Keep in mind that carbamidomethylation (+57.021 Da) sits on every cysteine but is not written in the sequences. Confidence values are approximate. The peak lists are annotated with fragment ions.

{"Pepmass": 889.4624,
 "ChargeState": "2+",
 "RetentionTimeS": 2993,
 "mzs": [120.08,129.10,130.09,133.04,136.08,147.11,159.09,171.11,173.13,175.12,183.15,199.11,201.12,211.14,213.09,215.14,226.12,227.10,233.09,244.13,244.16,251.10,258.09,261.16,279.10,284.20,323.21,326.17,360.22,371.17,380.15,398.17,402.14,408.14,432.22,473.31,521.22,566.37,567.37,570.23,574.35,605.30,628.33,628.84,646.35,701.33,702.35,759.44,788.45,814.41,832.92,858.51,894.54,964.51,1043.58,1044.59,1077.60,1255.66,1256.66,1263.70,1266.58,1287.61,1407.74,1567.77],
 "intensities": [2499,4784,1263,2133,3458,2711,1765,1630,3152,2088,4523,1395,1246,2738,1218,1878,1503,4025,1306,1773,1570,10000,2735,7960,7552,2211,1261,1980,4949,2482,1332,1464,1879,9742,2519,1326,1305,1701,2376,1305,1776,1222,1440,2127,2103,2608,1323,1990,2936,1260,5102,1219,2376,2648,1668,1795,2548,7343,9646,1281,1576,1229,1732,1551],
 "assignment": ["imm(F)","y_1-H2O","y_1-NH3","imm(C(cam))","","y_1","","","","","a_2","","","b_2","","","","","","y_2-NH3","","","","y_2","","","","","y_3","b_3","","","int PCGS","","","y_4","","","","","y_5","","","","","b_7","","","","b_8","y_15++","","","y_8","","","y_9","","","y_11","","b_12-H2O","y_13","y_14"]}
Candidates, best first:
  LPCGSSVINFETIVNK	0.99
Matched intensity: 36%
Cleavages seen: 11 of 15
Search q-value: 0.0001
Observed mass: 1776.910 Da

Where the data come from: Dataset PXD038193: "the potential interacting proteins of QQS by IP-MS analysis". The sample was prepared from Arabidopsis thaliana. For digestion, trypsin was used. Mass spectrometer: LTQ. Fragmentation method: HCD.